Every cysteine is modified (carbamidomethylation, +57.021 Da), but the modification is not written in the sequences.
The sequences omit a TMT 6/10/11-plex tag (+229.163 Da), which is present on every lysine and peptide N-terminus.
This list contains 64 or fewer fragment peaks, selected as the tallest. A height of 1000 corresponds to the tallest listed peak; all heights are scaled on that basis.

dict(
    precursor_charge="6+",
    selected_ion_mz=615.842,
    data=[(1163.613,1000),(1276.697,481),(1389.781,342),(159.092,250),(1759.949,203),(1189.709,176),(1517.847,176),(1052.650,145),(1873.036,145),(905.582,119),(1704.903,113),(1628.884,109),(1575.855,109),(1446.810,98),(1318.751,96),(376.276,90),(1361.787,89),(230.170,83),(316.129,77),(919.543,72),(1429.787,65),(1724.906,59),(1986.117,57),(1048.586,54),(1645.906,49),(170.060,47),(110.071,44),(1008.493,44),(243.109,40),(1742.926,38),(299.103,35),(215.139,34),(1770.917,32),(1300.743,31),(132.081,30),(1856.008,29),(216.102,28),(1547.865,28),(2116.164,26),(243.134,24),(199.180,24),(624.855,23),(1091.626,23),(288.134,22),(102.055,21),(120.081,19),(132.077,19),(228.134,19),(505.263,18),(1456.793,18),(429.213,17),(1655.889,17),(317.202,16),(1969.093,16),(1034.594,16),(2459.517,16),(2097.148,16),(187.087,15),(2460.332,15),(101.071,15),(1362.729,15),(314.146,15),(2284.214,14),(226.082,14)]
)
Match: SMGGKEDLIWELLNQAQEHFGKDK
ID confidence: near certain
Formula: C154[13C]16H269N37[15N]4O47S | Theoretical neutral mass: 3689.0058 Da | Share of listed intensity explained: 90% | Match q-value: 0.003 | Taxon: Homo sapiens | Measured neutral mass: 3689.008 Da | Order not fixed by the main ion series: M2-G3, G4-K5, G21-D23
Annotation: y1 +K at 376.28 | y4 +GKD at 905.58 | y5 +F at 1052.65 | y6 +H at 1189.71 | y7 +E at 1318.75 | y8 +Q at 1446.81 | y9 +A at 1517.85 | y10 +Q at 1645.91 | y11 +N at 1759.95 | y12 +L at 1873.04 | y13 +L at 1986.12 | b1 +S at 317.20 | b3 +MG at 505.26 | b5 +GK at 919.54 | b6 +E at 1048.59 | b7 +D at 1163.61 | b8 +L at 1276.70 | b9 +I at 1389.78 | b10 +W at 1575.86 | b11 +E at 1704.90 | y7-18 at 1300.74 | y8-17 at 1429.79 | y10-17 at 1628.88 | y11-17 at 1742.93 | y12-17 at 1856.01 | y13-17 at 1969.09 | y14-18 at 2097.15 | y15-17 at 2284.21 | a9 at 1361.79 | a10 at 1547.87 | int(EL-28) at 215.14 | int(LN) at 228.13 | int(NQ) at 243.11 | int(EL) at 243.13 | int(WE-28) at 288.13 | int(NQA) at 314.15 | int(WE) at 316.13 | int(IWE) at 429.21 | immonium Q at 101.07 | immonium E at 102.06 | immonium H at 110.07 | immonium F at 120.08 | immonium W at 159.09 | cleaved tag at 230.17

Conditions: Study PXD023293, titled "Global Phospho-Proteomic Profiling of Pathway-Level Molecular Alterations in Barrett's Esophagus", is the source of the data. The sample originates from Homo sapiens. Experimental condition: material: esophageal biopsy; multiplexed: Barrett's esophagus, paired adjacent normal and non-Barrett's control biopsies. Cleaved with trypsin. For these measurements the instrument was Q Exactive HF-X. Fragment m/z values are singly charged equivalents where a charge could be assigned, and as recorded otherwise.